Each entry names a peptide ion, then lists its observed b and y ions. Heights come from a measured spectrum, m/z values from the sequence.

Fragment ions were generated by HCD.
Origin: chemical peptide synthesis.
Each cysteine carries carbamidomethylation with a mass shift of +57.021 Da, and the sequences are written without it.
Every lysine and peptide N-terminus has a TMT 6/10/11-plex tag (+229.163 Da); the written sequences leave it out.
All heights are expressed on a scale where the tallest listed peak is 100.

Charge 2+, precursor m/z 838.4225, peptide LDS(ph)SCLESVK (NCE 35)
343.254 ... 43 = b1;
376.276 ... 100 = y1;
458.281 ... 91 = b2;
475.344 ... 21 = y2;
562.376 ... 53 = y3;
691.419 ... 29 = y4;
804.503 ... 17 = y5;
964.534 ... 11 = y6;
1051.566 ... 19 = y7;
1114.469 ... 2 = b7

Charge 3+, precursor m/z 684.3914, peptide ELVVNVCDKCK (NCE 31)
359.213 ... 23 = b1;
376.276 ... 11 = y1;
447.286 ... 100 = y3²⁺;
472.297 ... 22 = b2;
504.799 ... 8 = y4²⁺;
536.306 ... 11 = y2;
571.365 ... 28 = b3;
584.815 ... 6 = y5²⁺;
634.349 ... 10 = y6²⁺;
670.434 ... 15 = b4;
691.370 ... 16 = y7²⁺;
740.904 ... 20 = y8²⁺;
758.434 ... 6 = b9²⁺;
784.477 ... 17 = b5;
790.439 ... 26 = y9²⁺;
846.981 ... 33 = y10²⁺;
883.545 ... 11 = b6;
893.564 ... 6 = y3;
1008.591 ... 6 = y4;
1158.603 ... 35 = b8;
1168.622 ... 9 = y5;
1381.733 ... 4 = y7

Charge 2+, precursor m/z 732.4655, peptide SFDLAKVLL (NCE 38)
245.186 ... 2 = y2;
317.202 ... 27 = b1;
464.271 ... 12 = b2;
560.842 ... 100 = b6²⁺;
579.298 ... 93 = b3;
610.376 ... 98 = b7²⁺;
666.918 ... 64 = b8²⁺;
692.382 ... 23 = b4;
701.512 ... 16 = y4;
763.419 ... 26 = b5;
772.549 ... 18 = y5;
885.633 ... 32 = y6;
1000.660 ... 8 = y7;
1120.677 ... 1 = b6;
1147.729 ... 9 = y8

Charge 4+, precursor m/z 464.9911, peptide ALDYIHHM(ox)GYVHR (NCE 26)
156.593 ... 7 = y2²⁺;
175.119 ... 21 = y1;
206.127 ... 7 = y3²⁺;
301.207 ... 14 = b1;
312.178 ... 54 = y2;
351.500 ... 21 = y8³⁺;
389.194 ... 7 = y9³⁺;
389.687 ... 11 = y6²⁺;
409.544 ... 11 = b8³⁺;
411.246 ... 50 = y3;
414.291 ... 21 = b2;
428.552 ... 18 = b9³⁺;
443.549 ... 29 = y10³⁺;
458.216 ... 39 = y7²⁺;
471.766 ... 11 = b6²⁺;
482.906 ... 7 = b10³⁺;
526.746 ... 79 = y8²⁺;
529.318 ... 100 = b3;
540.295 ... 21 = b7²⁺;
574.310 ... 11 = y4;
583.288 ... 18 = y9²⁺;
613.813 ... 4 = b8²⁺;
631.331 ... 18 = y5;
642.324 ... 21 = b9²⁺;
664.819 ... 11 = y10²⁺;
692.382 ... 57 = b4;
722.333 ... 4 = y11²⁺;
723.856 ... 14 = b10²⁺;
773.390 ... 4 = b11²⁺;
778.366 ... 4 = y6;
805.466 ... 14 = b5;
915.425 ... 4 = y7;
942.525 ... 7 = b6

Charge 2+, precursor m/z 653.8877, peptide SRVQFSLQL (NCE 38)
132.102 ... 13 = y1;
260.160 ... 18 = y2;
317.202 ... 2 = b1;
350.719 ... 13 = b4²⁺;
373.245 ... 2 = y3;
424.253 ... 12 = b5²⁺;
467.769 ... 91 = b6²⁺;
473.303 ... 8 = b2;
524.311 ... 57 = b7²⁺;
572.372 ... 9 = b3;
588.340 ... 100 = b8²⁺;
700.430 ... 8 = b4;
847.499 ... 6 = b5;
934.531 ... 31 = b6;
990.573 ... 5 = y8;
1047.615 ... 26 = b7;
1175.673 ... 6 = b8

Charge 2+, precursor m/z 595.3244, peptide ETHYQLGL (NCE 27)
189.123 ... 3 = y2;
302.207 ... 4 = y3;
359.213 ... 1 = b1;
380.695 ... 9 = b4²⁺;
430.266 ... 3 = y4;
444.724 ... 100 = b5²⁺;
460.260 ... 1 = b2;
501.266 ... 50 = b6²⁺;
529.777 ... 30 = b7²⁺;
593.329 ... 1 = y5;
597.319 ... 12 = b3;
760.383 ... 8 = b4;
888.441 ... 4 = b5

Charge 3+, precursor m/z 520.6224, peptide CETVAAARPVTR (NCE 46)
175.119 ... 100 = y1;
236.648 ... 4 = y4²⁺;
276.167 ... 10 = y2;
375.235 ... 9 = y3;
390.201 ... 38 = b1;
472.288 ... 73 = y4;
519.243 ... 67 = b2;
521.312 ... 12 = y10²⁺;
544.790 ... 4 = b8²⁺;
585.833 ... 7 = y11²⁺;
620.291 ... 70 = b3;
693.374 ... 5 = b11²⁺;
719.360 ... 33 = b4;
790.397 ... 28 = b5;
841.500 ... 5 = y8;
861.434 ... 11 = b6

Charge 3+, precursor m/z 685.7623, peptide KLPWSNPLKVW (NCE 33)
205.097 ... 4 = y1;
294.218 ... 13 = b1²⁺;
304.166 ... 3 = y2;
350.760 ... 52 = b2²⁺;
399.286 ... 6 = b3²⁺;
436.284 ... 25 = y5²⁺;
492.326 ... 37 = b4²⁺;
535.842 ... 45 = b5²⁺;
587.428 ... 14 = b1;
592.863 ... 100 = b6²⁺;
641.390 ... 12 = b7²⁺;
661.423 ... 25 = y3;
678.387 ... 3 = y9²⁺;
697.932 ... 15 = b8²⁺;
700.512 ... 22 = b2;
774.508 ... 11 = y4;
871.560 ... 57 = y5;
876.561 ... 3 = b9²⁺;
983.644 ... 4 = b4;
985.603 ... 13 = y6;
1070.676 ... 3 = b5;
1072.635 ... 15 = y7;
1184.719 ... 17 = b6;
1355.767 ... 13 = y9

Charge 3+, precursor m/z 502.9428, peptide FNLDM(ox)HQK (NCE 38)
252.671 ... 1 = y2²⁺;
321.200 ... 68 = y3²⁺;
376.276 ... 95 = y1;
377.239 ... 9 = b1;
394.718 ... 16 = y4²⁺;
452.231 ... 1 = y5²⁺;
491.282 ... 30 = b2;
502.247 ... 2 = b6²⁺;
504.334 ... 100 = y2;
566.276 ... 1 = b7²⁺;
604.366 ... 13 = b3;
641.393 ... 12 = y3;
719.393 ... 77 = b4;
866.428 ... 7 = b5